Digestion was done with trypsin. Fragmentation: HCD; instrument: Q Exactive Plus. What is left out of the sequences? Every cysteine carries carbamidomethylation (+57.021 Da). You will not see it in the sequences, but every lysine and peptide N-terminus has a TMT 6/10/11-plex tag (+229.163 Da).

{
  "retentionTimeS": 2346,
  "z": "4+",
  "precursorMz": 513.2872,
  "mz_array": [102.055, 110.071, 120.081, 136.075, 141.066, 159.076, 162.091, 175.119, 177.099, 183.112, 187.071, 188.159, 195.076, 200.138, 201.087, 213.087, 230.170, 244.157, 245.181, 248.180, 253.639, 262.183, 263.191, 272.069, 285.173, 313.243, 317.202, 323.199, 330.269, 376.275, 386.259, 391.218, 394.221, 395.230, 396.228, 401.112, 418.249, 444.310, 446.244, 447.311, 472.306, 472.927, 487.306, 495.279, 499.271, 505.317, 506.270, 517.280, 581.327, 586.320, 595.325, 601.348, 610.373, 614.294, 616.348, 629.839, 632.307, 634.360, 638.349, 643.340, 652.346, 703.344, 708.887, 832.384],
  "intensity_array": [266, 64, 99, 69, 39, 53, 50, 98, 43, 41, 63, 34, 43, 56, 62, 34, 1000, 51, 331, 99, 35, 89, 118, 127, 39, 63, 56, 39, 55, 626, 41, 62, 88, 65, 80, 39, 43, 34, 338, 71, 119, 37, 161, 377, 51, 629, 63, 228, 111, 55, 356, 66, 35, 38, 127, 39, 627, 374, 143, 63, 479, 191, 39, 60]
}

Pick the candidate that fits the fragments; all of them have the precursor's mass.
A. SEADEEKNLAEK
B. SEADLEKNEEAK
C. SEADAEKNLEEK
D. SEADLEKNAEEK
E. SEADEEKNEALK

Answer: C
Matched b and y ions stand at 6 for A, 7 for B, 12 for C, 9 for D and 6 for E.

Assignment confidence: high
Peaks accounted for:
102.055	immonium E
159.076	int. AD-28
187.071	int. AD
201.087	int. EA
230.170	tag ion
244.157	y2-18^2
317.202	b1
376.275	y1
418.249	a2
444.310	int. KN-28
446.244	b2
472.306	int. KN
487.306	y2-18
499.271	b3-18
505.317	y2
517.280	b3
586.320	b7-18^2
595.325	b7^2
601.348	int. EKN
614.294	b4-18
616.348	y3-18
632.307	b4
634.360	y3
643.340	b8-18^2
652.346	b8^2
703.344	b5
708.887	b9^2
832.384	b6